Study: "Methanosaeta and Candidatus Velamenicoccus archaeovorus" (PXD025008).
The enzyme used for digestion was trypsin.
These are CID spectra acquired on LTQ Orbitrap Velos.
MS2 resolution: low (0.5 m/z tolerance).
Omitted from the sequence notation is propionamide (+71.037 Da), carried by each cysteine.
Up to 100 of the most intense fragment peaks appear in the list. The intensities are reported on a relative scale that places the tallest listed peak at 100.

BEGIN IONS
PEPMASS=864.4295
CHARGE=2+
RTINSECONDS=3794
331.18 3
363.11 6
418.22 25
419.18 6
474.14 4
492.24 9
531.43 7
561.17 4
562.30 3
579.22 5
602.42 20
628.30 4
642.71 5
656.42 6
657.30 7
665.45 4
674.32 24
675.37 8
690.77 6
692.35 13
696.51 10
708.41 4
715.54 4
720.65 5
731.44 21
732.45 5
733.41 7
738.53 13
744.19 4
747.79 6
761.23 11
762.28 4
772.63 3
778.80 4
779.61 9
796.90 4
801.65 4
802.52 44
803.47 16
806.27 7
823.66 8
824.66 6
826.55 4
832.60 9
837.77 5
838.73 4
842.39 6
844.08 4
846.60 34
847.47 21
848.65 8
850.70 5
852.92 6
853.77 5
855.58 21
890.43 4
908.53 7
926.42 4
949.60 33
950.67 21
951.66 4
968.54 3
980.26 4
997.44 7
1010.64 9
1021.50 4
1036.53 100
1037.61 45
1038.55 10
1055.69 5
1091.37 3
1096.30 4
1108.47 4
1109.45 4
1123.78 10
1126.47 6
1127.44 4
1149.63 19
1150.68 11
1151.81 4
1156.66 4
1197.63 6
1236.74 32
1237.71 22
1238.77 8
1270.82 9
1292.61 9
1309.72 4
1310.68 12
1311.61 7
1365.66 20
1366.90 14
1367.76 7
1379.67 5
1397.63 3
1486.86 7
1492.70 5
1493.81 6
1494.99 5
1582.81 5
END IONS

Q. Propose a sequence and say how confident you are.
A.
  M[Oxidation]SQESLSFAEALSLAK (confidence 0.99)

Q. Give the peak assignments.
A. y(3) = 331.18, b(3) = 363.11, y(4) = 418.22, y(4) M+1 = 419.18, b(4)-H2O = 474.14, b(4) = 492.24, y(5) = 531.43, b(5)-H2O = 561.17, b(5) = 579.22, y(6) = 602.42, b(6)-H2O = 674.32, b(6) = 692.35, y(7) = 731.44, y(7) M+1 = 732.45, y(14)-H2O^2+ = 738.53, b(7)-H2O = 761.23, y(8) = 802.52, y(8) M+1 = 803.47, precursor-H2O^2+ = 855.58, b(8) = 926.42, y(9) = 949.60, y(9) M+1 = 950.67, b(9) = 997.44, y(10) = 1036.53, y(10) M+1 = 1037.61, b(10)-H2O = 1108.47, b(10) = 1126.47, b(10) M+1 = 1127.44, y(11) = 1149.63, y(11) M+1 = 1150.68, b(11) = 1197.63, y(12) = 1236.74, y(12) M+1 = 1237.71, b(12)-H2O = 1292.61, b(12) = 1310.68, b(12) M+1 = 1311.61, y(13) = 1365.66, b(13)-H2O = 1379.67, b(13) = 1397.63, b(14)-H2O = 1492.70

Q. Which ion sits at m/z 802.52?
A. m/z: 802.52 | Ion: y(8) | Description: the last 8 residues (AEALSLAK), charge 1+